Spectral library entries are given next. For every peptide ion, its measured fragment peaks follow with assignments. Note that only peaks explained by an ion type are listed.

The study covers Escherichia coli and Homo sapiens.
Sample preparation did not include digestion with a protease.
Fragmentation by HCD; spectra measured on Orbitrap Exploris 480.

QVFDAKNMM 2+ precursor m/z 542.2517
• 120.081, 999 (imm F)
• 150.058, 265 (y1)
• 200.140, 559 (a2)
• 210.124, 164 (b2-18)
• 211.107, 69 (b2-17)
• 228.135, 164 (b2)
• 472.224, 84 (b4-18)
• 473.204, 77 (b4-17)
• 523.231, 74 (y4)
• 533.236, 89 (precursor-18^2)
• 594.271, 142 (y5)
• 671.352, 111 (b6-18)
• 709.295, 107 (y6)
• 786.377, 141 (b7-17)
• 856.360, 142 (y7)
Probability: 0.99

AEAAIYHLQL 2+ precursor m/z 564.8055
• 110.071, 924 (imm H)
• 132.102, 106 (y1)
• 136.076, 353 (imm Y)
• 173.092, 984 (a2)
• 201.087, 999 (b2)
• 242.151, 147 (y2-18)
• 272.124, 357 (b3)
• 343.161, 136 (b4)
• 414.213, 302 (internal IYH)
• 485.251, 137 (internal AIYH)
• 510.304, 241 (y4)
• 527.295, 86 (internal IYHL)
• 542.275, 98 (internal YHLQ)
• 556.289, 247 (precursor-17^2)
• 673.367, 247 (y5)
• 786.456, 164 (y6)
• 857.487, 198 (y7)
• 911.502, 88 (y8-17)
• 928.523, 292 (y8)
Probability: 0.99

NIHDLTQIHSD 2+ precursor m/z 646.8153
• 110.071, 999 (imm H)
• 200.140, 264 (a2)
• 340.125, 62 (y3-18)
• 347.183, 63 (b3-18)
• 358.135, 212 (y3)
• 365.194, 81 (b3)
• 480.217, 63 (b4)
• 524.244, 69 (y9-18^2)
• 533.251, 238 (y9^2)
• 593.310, 56 (b5)
• 700.328, 79 (y6)
• 795.399, 52 (y7-18)
• 804.398, 65 (b7-18)
• 813.412, 78 (y7)
• 822.412, 105 (b7)
• 928.435, 159 (y8)
• 935.504, 118 (b8)
• 1065.495, 161 (y9)
Probability: 0.99

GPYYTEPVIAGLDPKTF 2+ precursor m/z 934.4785
• 120.081, 523 (imm F)
• 127.087, 441 (a2)
• 136.076, 819 (imm Y)
• 155.082, 720 (b2)
• 169.134, 171 (internal PV-28)
• 197.129, 180 (internal PV)
• 199.108, 77 (internal EP-28)
• 213.086, 86 (internal DP)
• 226.155, 886 (internal PK)
• 227.103, 98 (internal EP)
• 233.129, 199 (internal PY-28)
• 261.124, 126 (internal PY)
• 290.150, 179 (a3)
• 310.212, 108 (internal PVI)
• 318.145, 679 (b3)
• 327.205, 130 (internal PKT)
• 341.183, 84 (internal DPK)
• 395.233, 90 (y3)
• 453.213, 327 (a4)
• 474.273, 168 (y4-18)
• 481.208, 111 (b4)
• 492.283, 999 (y4)
• 554.260, 86 (a5)
• 564.239, 103 (b5-18)
• 582.250, 109 (b5)
• 607.312, 131 (y5)
• 693.285, 268 (b6-18)
• 711.291, 155 (b6)
• 777.416, 264 (y7)
• 848.454, 297 (y8)
• 907.412, 100 (b8)
• 925.487, 177 (precursor-18^2)
• 961.537, 201 (y9)
• 1020.509, 107 (b9)
• 1157.659, 985 (y11)
• 1286.699, 227 (y12)
• 1376.666, 167 (b13)
• 1387.746, 412 (y13)
• 1550.824, 164 (y14)
Probability: 0.99

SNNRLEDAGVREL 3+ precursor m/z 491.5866
• 132.102, 57 (y1)
• 159.077, 97 (internal DA-28)
• 174.087, 56 (a2)
• 185.056, 78 (b2-17)
• 187.071, 55 (internal DA)
• 202.082, 157 (b2)
• 236.616, 74 (b4^2)
• 400.217, 64 (y3-17)
• 415.194, 66 (b7^2)
• 417.246, 239 (y3)
• 455.199, 80 (b4-17)
• 472.226, 192 (b4)
• 513.278, 66 (internal NRLE)
• 516.316, 189 (y4)
• 557.319, 51 (a5)
• 573.336, 999 (y5)
• 579.317, 71 (y10^2)
• 585.315, 136 (b5)
• 627.333, 110 (y11-18^2)
• 636.338, 484 (y11^2)
• 644.374, 519 (y6)
• 686.360, 62 (a6)
• 693.362, 189 (y12^2)
• 714.351, 118 (b6)
• 759.401, 470 (y7)
• 812.347, 93 (b7-17)
• 829.381, 275 (b7)
• 870.433, 60 (y8-18)
• 888.442, 89 (y8)
Probability: 0.99

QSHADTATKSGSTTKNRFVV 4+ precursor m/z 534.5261
• 110.071, 205 (imm H)
• 118.086, 157 (y1)
• 120.081, 66 (imm F)
• 198.088, 70 (b2-18)
• 225.099, 82 (internal SH)
• 230.150, 147 (internal TK)
• 261.109, 109 (b5-18^2)
• 311.633, 103 (b6-18^2)
• 335.145, 66 (b3-18)
• 336.130, 118 (b3-17)
• 407.167, 89 (b4-17)
• 475.602, 105 (y13^3)
• 480.753, 81 (y18^4)
• 481.004, 120 (y18^4 iso1)
• 501.249, 78 (b15^3)
• 522.195, 237 (b5-17)
• 530.024, 426 (precursor-18^4)
• 530.272, 999 (precursor-17^4)
• 530.522, 849 (precursor-17^4 iso1)
• 554.811, 81 (y10^2)
• 555.313, 82 (y10^2 iso1)
• 589.317, 79 (y11-18^2)
• 594.985, 107 (y17^3)
• 598.326, 543 (y11^2)
• 623.242, 130 (b6-17)
• 634.369, 543 (y5)
• 640.670, 185 (y18^3)
• 662.375, 291 (y12^2)
• 693.301, 77 (b7-18)
• 694.278, 132 (b7-17)
• 712.897, 261 (y13^2)
• 762.464, 283 (y6)
• 794.346, 67 (b8-18)
• 795.332, 99 (b8-17)
• 798.940, 73 (y15^2)
• 856.453, 72 (y16^2)
• 863.510, 96 (y7)
• 891.976, 73 (y17^2)
• 892.479, 97 (y17^2 iso1)
• 1195.641, 96 (y11)
Probability: 0.99